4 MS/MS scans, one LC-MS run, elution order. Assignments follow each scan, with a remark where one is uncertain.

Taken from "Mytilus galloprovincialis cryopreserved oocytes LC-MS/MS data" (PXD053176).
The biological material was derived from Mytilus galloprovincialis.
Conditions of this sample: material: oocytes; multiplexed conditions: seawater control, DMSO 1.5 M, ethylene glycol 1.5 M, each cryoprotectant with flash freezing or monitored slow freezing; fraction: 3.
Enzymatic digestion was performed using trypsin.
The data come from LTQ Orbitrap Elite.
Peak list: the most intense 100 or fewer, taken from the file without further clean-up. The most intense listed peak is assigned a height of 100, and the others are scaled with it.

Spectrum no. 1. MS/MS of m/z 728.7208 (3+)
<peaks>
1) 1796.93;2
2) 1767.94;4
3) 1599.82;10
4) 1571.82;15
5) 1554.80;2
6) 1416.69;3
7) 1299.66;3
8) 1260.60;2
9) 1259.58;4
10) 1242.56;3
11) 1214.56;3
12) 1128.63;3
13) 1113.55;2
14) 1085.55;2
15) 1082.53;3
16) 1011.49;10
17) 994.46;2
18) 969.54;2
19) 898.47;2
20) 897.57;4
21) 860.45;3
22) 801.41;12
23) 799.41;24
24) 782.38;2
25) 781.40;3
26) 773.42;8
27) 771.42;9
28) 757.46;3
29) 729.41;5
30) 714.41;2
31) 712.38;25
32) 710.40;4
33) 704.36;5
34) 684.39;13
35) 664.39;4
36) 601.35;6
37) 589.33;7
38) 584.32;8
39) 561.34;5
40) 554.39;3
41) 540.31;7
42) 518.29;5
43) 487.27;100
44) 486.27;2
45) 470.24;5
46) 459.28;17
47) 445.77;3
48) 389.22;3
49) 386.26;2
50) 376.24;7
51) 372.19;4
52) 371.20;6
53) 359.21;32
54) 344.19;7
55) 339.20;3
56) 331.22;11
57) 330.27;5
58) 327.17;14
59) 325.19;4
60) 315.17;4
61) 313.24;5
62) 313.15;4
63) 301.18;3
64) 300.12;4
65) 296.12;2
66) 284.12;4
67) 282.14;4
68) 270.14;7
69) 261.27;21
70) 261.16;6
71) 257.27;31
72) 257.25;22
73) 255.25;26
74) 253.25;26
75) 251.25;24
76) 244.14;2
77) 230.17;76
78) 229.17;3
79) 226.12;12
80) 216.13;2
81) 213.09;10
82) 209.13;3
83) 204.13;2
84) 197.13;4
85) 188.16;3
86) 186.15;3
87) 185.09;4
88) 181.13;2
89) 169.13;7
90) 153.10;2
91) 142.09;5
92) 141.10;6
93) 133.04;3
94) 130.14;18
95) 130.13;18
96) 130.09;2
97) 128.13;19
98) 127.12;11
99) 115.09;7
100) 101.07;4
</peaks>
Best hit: not identified

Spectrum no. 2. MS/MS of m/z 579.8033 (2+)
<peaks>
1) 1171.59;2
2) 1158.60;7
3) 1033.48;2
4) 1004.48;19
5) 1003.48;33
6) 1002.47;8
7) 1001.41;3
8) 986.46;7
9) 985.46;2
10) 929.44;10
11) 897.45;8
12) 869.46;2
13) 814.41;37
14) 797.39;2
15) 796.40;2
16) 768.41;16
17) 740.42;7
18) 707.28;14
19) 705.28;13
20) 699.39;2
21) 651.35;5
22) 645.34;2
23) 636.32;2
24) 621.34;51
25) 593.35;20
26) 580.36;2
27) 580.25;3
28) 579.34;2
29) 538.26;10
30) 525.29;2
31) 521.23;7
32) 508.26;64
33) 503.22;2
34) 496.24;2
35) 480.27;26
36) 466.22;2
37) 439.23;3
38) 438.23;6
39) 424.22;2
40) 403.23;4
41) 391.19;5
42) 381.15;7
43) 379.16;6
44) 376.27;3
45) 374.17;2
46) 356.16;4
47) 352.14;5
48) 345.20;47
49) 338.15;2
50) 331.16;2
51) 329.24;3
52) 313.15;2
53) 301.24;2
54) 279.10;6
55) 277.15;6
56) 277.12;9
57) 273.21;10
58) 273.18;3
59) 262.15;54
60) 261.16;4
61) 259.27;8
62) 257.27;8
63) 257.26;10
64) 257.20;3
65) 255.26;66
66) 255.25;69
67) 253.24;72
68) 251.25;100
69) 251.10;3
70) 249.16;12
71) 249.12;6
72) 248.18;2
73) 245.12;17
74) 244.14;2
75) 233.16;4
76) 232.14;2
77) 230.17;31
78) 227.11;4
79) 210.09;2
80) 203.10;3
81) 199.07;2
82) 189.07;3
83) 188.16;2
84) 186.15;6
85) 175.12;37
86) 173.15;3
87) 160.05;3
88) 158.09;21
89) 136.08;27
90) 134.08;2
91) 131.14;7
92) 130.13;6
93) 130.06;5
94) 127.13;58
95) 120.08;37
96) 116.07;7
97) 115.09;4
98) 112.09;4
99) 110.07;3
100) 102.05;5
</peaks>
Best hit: [TMT6plex]-DYIFESR, tentative
Peak assignments:
m/z 508.26: b(2)
m/z 127.13: reporter
m/z 262.15: y(2)
m/z 621.34: b(3)
m/z 345.20: b(1)
m/z 120.08: immonium F
m/z 175.12: y(1)
m/z 814.41: y(6)
m/z 230.17: whole tag
m/z 136.08: immonium Y
m/z 480.27: a(2)
m/z 158.09: y(1)-NH3
m/z 593.35: a(3)
m/z 245.12: y(2)-NH3
m/z 768.41: b(4)
m/z 249.16: internal YI-CO
m/z 538.26: y(4)
m/z 277.12: internal FE
m/z 897.45: b(5)
m/z 521.23: y(4)-NH3
m/z 131.14: reporter
m/z 740.42: a(4)
m/z 1158.60: p
m/z 249.12: internal FE-CO
m/z 277.15: internal YI
m/z 130.13: reporter
m/z 651.35: y(5)
m/z 102.05: immonium E
m/z 391.19: y(3)
m/z 233.16: internal IF-CO
m/z 112.09: immonium R-NH3
m/z 261.16: internal IF
m/z 374.17: y(3)-NH3
m/z 244.14: y(2)-H2O
m/z 424.22: internal YIF
m/z 797.39: y(6)-NH3
m/z 869.46: a(5)
m/z 796.40: y(6)-H2O

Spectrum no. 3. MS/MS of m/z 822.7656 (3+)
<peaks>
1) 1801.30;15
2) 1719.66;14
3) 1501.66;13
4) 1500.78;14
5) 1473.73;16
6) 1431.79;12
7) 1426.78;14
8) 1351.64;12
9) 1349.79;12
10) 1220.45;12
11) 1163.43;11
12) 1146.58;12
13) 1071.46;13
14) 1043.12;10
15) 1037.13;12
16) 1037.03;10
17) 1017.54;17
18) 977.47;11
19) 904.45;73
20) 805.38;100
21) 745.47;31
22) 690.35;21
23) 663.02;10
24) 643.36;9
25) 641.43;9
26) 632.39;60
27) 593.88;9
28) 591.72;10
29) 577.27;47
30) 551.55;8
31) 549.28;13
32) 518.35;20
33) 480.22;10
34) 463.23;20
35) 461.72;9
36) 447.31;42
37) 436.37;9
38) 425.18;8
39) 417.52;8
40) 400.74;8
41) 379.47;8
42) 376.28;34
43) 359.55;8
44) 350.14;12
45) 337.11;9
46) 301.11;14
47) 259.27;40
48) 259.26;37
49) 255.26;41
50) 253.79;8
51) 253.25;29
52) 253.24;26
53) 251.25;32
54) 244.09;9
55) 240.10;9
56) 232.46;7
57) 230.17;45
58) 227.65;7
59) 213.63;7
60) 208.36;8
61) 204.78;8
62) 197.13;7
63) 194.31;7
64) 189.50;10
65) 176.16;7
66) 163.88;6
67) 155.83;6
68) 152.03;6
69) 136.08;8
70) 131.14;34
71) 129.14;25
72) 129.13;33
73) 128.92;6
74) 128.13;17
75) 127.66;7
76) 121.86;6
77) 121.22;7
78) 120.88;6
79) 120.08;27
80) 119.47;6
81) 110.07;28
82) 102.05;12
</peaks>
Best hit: none found

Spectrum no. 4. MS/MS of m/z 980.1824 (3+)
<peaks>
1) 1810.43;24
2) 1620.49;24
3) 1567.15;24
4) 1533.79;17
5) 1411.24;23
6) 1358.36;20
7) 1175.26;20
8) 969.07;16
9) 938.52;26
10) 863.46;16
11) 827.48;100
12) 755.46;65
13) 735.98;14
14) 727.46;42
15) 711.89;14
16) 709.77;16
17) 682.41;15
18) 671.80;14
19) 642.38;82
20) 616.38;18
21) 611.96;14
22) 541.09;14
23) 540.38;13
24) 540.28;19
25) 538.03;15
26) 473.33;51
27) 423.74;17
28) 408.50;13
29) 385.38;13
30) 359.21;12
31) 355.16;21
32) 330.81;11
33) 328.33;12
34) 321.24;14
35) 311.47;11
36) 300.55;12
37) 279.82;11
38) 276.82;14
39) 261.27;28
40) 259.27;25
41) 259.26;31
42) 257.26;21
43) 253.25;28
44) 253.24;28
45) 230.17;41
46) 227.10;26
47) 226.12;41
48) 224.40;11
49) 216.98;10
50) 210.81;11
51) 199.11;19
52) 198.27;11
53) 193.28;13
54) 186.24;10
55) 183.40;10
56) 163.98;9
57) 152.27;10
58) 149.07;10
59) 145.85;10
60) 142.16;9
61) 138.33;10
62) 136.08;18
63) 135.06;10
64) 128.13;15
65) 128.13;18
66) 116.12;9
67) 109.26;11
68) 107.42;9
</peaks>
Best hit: none found